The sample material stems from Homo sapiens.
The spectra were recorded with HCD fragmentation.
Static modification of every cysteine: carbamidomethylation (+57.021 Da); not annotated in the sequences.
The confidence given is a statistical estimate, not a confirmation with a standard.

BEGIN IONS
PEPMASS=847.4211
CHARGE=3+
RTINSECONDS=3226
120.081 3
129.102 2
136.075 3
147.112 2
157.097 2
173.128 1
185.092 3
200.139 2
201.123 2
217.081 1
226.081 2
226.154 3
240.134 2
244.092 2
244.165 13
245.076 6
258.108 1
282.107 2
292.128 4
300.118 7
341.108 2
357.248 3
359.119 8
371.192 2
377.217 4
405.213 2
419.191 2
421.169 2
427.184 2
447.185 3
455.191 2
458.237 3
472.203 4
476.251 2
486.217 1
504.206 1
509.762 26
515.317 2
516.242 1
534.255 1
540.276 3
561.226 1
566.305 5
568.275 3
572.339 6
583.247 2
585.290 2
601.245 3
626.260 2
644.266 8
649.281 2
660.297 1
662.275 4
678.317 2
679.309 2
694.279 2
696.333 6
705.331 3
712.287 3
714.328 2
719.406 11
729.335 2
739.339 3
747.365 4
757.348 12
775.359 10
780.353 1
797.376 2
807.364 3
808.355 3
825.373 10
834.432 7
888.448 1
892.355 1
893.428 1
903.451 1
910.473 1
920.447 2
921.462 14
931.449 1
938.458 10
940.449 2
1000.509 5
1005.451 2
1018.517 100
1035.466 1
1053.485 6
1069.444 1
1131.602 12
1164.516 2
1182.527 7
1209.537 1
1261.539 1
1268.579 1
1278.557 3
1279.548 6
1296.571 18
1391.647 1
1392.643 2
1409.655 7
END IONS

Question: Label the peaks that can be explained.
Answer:
- 120.081: F immonium
- 129.102: y1-H2O
- 136.075: Y immonium
- 147.112: y1
- 157.097: internal PS-CO
- 173.128: a2
- 185.092: internal PS
- 201.123: b2
- 217.081: internal DE-CO
- 226.081: internal EN-H2O
- 226.154: y2-H2O
- 240.134: b3-H2O
- 244.092: internal EN
- 244.165: y2
- 245.076: internal DE
- 258.108: internal QE
- 282.107: internal PSD-H2O
- 292.128: internal YQ
- 300.118: internal PSD
- 341.108: internal DEN-H2O
- 357.248: y3
- 359.119: internal DEN
- 371.192: internal QEI
- 377.217: a4
- 405.213: b4
- 421.169: internal YQE
- 447.185: internal PSDF
- 455.191: internal SGFY
- 472.203: internal IDEN
- 486.217: internal QEID
- 504.206: internal PSDFG
- 509.762: y10++
- 515.317: y5
- 534.255: internal YQEI
- 540.276: a5
- 561.226: internal PSDFGG
- 566.305: y11++
- 568.275: b5
- 572.339: y6
- 678.317: b6-H2O
- 679.309: b6-NH3
- 696.333: b6
- 719.406: y7
- 797.376: a7
- 807.364: b7-H2O
- 808.355: b7-NH3
- 825.373: b7
- 834.432: y8
- 903.451: y9-H2O
- 920.447: b8-H2O
- 921.462: y9
- 938.458: b8
- 1000.509: y10-H2O
- 1018.517: y10
- 1035.466: b9-H2O
- 1053.485: b9
- 1131.602: y11
- 1164.516: b10-H2O
- 1182.527: b10
- 1268.579: a11
- 1278.557: b11-H2O
- 1279.548: b11-NH3
- 1296.571: b11
- 1391.647: b12-H2O
- 1392.643: b12-H2O isotope
- 1409.655: b12

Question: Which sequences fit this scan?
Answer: LSGFYQEIDENILPSDFGGTLPK
Certainty: almost certain, 99%